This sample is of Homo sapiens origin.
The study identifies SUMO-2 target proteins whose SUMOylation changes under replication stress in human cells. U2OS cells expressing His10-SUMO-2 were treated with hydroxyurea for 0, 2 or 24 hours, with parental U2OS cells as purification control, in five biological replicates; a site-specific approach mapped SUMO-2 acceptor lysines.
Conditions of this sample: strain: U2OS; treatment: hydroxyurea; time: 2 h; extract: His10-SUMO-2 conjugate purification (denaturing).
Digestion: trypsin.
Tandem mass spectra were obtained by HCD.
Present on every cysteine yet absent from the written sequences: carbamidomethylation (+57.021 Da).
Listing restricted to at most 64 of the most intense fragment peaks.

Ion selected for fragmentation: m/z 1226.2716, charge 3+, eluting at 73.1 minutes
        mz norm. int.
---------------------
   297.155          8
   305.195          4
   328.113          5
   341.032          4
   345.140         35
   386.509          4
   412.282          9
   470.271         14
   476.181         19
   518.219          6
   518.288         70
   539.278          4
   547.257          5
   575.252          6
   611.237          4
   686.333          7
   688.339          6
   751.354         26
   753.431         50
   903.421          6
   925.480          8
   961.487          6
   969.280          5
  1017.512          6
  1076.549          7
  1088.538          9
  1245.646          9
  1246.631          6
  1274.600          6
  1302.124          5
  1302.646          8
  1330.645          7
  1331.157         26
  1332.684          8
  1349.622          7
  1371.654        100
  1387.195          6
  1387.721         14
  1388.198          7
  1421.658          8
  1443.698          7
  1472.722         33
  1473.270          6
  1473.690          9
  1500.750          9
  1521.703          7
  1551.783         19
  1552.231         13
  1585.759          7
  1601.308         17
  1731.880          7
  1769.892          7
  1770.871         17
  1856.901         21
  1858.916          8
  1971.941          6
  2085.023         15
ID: SQEMVTGGILGPGN(+0.98)HLLDSPSLTPGEYGDSPVPTPR
How sure: tentative
Close rivals: SQEMVTGGILGPGNHLLDSPSLTPGEYGDSPVPTPR as its M+1 isotope, tentative
Deamidation and a 13C precursor both add about 1 Da.
From protein: Chromodomain-helicase-DNA-binding protein 8 (CHD8, Q9HCK8)
Precursor neutral mass: 3675.793 Da
What each peak is under the best match:
1371.654,y13
753.431,y7
345.140,b3
1472.722,y14
1331.157,y26++
1856.901,y18
1551.783,y31++
476.181,b4
1601.308,y32++
2085.023,y20
470.271,y4
1088.538,y10
1302.646,y25++
925.480,y9
1769.892,y17
686.333,y13++
1585.759,y15
1971.941,y19
1274.600,y12
575.252,b5
903.421,b9
328.113,b3-NH3
547.257,a5